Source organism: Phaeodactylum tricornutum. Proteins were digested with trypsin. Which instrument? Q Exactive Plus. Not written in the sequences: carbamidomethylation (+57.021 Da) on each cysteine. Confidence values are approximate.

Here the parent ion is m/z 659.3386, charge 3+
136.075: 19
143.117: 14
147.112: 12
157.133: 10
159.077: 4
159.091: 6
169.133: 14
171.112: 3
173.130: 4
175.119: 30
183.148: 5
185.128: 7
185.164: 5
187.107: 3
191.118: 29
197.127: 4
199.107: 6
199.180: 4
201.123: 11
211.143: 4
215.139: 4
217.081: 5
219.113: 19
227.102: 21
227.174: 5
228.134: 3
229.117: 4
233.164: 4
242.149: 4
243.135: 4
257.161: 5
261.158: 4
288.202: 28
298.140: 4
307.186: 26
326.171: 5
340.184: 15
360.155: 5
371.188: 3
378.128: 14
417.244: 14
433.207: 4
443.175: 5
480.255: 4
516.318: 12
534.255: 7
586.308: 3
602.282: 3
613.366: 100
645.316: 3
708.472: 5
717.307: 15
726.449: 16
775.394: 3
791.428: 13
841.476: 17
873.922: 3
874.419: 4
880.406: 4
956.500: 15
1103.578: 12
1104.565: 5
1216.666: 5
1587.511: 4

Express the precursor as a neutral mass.
1974.994 Da, from (m/z − 1.00728) × 3.

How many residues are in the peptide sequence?
A total of 17 residues.

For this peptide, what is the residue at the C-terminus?
Residue: arginine (R).

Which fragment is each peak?
169.133 (PV-CO internal), 171.112 (TP-CO internal), 175.119 (y1), 183.148 (LP-CO internal), 191.118 (a2), 197.127 (PV internal), 199.107 (TP internal), 201.123 (DL-CO internal), 211.143 (LP internal), 215.139 (EL-CO internal), 217.081 (DT internal), 219.113 (b2), 227.102 (PE internal), 229.117 (DL internal), 233.164 (LF-CO internal), 243.135 (EL internal), 261.158 (LF internal), 288.202 (y2), 307.186 (y5++), 326.171 (DLP internal), 340.184 (PEL internal), 378.128 (FDD internal), 417.244 (y3), 433.207 (b4), 443.175 (DTPE internal), 516.318 (y4), 534.255 (b5), 602.282 (PELFD internal), 613.366 (y5), 717.307 (PELFDD internal), 726.449 (y6), 841.476 (y7), 956.500 (y8), 1103.578 (y9)

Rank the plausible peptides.
AFVDTPELFDDLPVEIR [99%]